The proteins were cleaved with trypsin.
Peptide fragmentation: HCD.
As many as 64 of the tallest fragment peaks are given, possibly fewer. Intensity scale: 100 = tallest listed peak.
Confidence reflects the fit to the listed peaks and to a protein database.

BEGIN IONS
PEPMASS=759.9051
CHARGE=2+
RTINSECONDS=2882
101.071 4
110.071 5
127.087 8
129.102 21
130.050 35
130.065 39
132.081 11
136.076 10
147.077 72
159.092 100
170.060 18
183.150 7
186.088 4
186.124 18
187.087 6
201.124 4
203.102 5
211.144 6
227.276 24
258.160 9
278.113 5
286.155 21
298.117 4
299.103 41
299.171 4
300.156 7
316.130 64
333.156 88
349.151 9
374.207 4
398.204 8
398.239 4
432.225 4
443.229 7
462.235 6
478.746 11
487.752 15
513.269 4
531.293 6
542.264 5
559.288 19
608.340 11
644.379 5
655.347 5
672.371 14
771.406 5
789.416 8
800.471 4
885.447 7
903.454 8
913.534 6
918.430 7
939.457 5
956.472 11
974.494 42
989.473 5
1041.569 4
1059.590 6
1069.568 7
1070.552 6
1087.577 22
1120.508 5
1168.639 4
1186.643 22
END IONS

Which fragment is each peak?
147.077 y1+ +Q | 333.156 y2+ +W | 432.225 y3+ +V | 513.269 b5+ | 789.416 b7+ +IY | 903.454 b8+ +N | 974.494 b9+ +A | 487.752 b9++ | 1087.577 b10+ +I | 1186.643 b11+ +V | 130.050 y1-NH3+ | 316.130 y2-NH3+ | 398.204 b4-H2O+ | 608.340 b6-H2O+ | 771.406 b7-H2O+ | 885.447 b8-H2O+ | 443.229 b8-H2O++ | 478.746 b9-H2O++ | 1069.568 b10-H2O+ | 1070.552 b10-NH3+ | 1168.639 b11-H2O+ | 203.102 a2+ | 1059.590 a10+ | 183.150 PI-CO internal | 186.088 NA internal | 186.124 GK internal | 211.144 PI internal | 258.160 VW-CO internal | 278.113 YN internal | 286.155 VW internal | 299.171 NAI internal | 349.151 YNA internal | 374.207 PIY internal | 398.239 NAIV internal | 462.235 IYNA internal | 559.288 PIYNA internal | 672.371 PIYNAI internal | 101.071 Imm-Q | 136.076 Imm-Y | 159.092 Imm-W

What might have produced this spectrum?
ETGKPIYNAIVWQ
Match probability: 0.99

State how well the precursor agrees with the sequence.
m/z (calc) = 759.9012; error = +5.1 ppm.

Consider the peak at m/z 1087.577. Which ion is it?
m/z 1087.577 corresponds to b10+, i.e. the first 10 residues (ETGKPIYNAI), charge 1+.